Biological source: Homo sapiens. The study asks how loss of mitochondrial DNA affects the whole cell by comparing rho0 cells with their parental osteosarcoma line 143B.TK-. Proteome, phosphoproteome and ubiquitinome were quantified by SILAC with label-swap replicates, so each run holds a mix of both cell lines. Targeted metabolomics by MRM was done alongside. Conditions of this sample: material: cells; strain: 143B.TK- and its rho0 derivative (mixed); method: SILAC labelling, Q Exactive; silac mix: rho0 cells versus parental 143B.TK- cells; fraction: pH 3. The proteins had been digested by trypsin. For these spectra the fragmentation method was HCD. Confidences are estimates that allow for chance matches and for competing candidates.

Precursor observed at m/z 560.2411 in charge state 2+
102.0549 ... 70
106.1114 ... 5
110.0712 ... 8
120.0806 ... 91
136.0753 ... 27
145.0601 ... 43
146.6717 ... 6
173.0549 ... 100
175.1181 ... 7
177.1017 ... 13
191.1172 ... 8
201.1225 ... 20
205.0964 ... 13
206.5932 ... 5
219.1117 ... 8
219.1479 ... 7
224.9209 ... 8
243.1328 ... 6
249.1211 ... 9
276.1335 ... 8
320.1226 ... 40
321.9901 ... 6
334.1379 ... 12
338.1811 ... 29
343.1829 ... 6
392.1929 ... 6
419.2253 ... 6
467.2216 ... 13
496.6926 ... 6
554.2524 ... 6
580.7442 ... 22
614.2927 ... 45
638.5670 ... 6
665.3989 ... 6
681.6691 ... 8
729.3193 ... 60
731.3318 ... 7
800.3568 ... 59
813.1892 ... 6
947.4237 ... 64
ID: [+43.0058]-EFADFEYR (confidence 0.99)
Elemental formula: C51H66N12O17
Calculated monoisotopic mass: 1118.4669 Da
Explained intensity: 77%
From protein: Protein LSM14 homolog A (LSM14A, Q8ND56)
Protein positions: 449-456
Measured neutral mass: 1118.468 Da
Fragment assignments: 173.0549 (b1), 120.0806 (immonium F), 102.0549 (immonium E), 947.4237 (y7), 729.3193 (y5), 800.3568 (y6), 614.2927 (y4), 145.0601 (a1), 320.1226 (b2), 338.1811 (y2), 136.0753 (immonium Y), 467.2216 (y3), 334.1379 (internal-FAD), 191.1172 (internal-FA-CO), 219.1117 (internal-FA), 175.1181 (y1)